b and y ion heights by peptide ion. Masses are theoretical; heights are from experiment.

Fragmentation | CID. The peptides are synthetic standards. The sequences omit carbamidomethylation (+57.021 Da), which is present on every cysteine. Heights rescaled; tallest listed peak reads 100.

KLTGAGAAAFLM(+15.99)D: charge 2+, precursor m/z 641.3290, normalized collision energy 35
242.186   3 = b2
264.661   1 = b6++
281.080   46 = y2
300.179   1 = b7++
343.234   6 = b3
371.216   1 = b9++
394.164   41 = y3
400.255   2 = b4
444.751   3 = b10++
471.293   20 = b5
501.293   11 = b11++
528.314   6 = b6
541.233   51 = y4
574.810   94 = b12++
599.351   32 = b7
612.270   32 = y5
670.388   41 = b8
683.307   23 = y6
741.425   72 = b9
754.344   4 = y7
811.365   19 = y8
882.403   3 = y9
888.494   81 = b10
939.424   13 = y10
1001.578   100 = b11
1040.472   13 = y11
1148.613   1 = b12
1153.556   1 = y12

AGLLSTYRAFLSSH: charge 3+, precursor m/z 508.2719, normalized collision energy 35
156.077   1 = y1
222.116   1 = y4++
242.150   18 = b3
243.109   3 = y2
295.650   1 = y5++
330.141   3 = y3
331.169   1 = y6++
355.234   16 = b4
409.219   3 = y7++
431.743   7 = b8++
442.266   4 = b5
443.225   9 = y4
467.261   5 = b9++
490.751   11 = y8++
540.795   3 = b10++
541.275   23 = y9++
543.314   2 = b6
584.791   100 = y10++
590.293   4 = y5
597.338   4 = b11++
641.333   66 = y11++
661.330   7 = y6
684.370   1 = b13++
697.875   10 = y12++
706.377   1 = b7
726.386   17 = y13++
817.432   1 = y7
862.478   1 = b8
933.515   1 = b9
980.495   1 = y8
1080.584   1 = b10
1081.542   1 = y9
1168.575   1 = y10
1193.668   1 = b11

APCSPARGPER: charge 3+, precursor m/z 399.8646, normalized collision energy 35
169.097   6 = b2
175.119   8 = y1
201.111   1 = y3++
229.622   1 = y4++
304.162   2 = y2
307.672   1 = y5++
329.128   5 = b3
343.191   1 = y6++
370.679   3 = b7++
391.717   14 = y7++
416.160   1 = b4
435.233   27 = y8++
447.716   1 = b9++
458.236   1 = y4
512.237   3 = b10++
513.213   1 = b5
515.248   100 = y9++
563.775   23 = y10++
584.250   1 = b6
685.374   1 = y6
740.351   1 = b7
782.427   1 = y7

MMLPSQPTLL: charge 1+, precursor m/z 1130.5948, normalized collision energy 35
376.172   1 = b3
443.286   15 = y4
473.225   1 = b4
571.345   4 = y5
658.377   1 = y6
688.316   49 = b6
755.430   100 = y7
785.368   2 = b7
868.514   52 = y8
886.416   9 = b8
999.500   71 = b9
999.554   71 = y9